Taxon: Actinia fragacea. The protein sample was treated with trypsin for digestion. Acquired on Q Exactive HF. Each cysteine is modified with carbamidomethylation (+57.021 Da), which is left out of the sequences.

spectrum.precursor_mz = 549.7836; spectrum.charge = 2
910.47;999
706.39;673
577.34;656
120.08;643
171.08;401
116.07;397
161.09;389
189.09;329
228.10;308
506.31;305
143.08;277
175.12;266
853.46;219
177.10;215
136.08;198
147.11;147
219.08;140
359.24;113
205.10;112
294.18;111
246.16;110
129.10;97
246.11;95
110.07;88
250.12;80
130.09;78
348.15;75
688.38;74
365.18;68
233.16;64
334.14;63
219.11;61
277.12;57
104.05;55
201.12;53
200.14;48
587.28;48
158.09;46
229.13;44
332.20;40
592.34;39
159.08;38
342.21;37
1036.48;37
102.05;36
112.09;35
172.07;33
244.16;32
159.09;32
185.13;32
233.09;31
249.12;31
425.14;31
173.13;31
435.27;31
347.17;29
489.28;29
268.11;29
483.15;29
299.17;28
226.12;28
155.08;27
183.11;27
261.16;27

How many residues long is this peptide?
Its length is 10 residues.

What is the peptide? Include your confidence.
#1 STGFEAFLAR, probability 99%

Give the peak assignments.
* 102.05 = immonium E
* 112.09 = immonium R-NH3
* 120.08 = immonium F
* 158.09 = y1-NH3
* 159.08 = internal TG
* 161.09 = a2
* 171.08 = b2-H2O
* 175.12 = y1
* 177.10 = internal GF-CO
* 185.13 = internal LA
* 189.09 = b2
* 205.10 = internal GF
* 219.11 = internal AF
* 228.10 = b3-H2O
* 229.13 = y2-NH3
* 233.16 = internal FL-CO
* 246.11 = b3
* 246.16 = y2
* 249.12 = internal FE-CO
* 261.16 = internal FL
* 277.12 = internal FE
* 332.20 = internal AFL
* 334.14 = internal GFE
* 342.21 = y3-NH3
* 348.15 = internal FEA
* 359.24 = y3
* 489.28 = y4-NH3
* 506.31 = y4
* 577.34 = y5
* 688.38 = y6-H2O
* 706.39 = y6
* 853.46 = y7
* 910.47 = y8

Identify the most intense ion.
What appears at m/z 910.47 is y8, namely the last 8 residues (GFEAFLAR), charge 1+.

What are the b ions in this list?
b2 and b3.

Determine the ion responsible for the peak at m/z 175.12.
It is y1 at m/z 175.12: the last residue (R), charge 1+.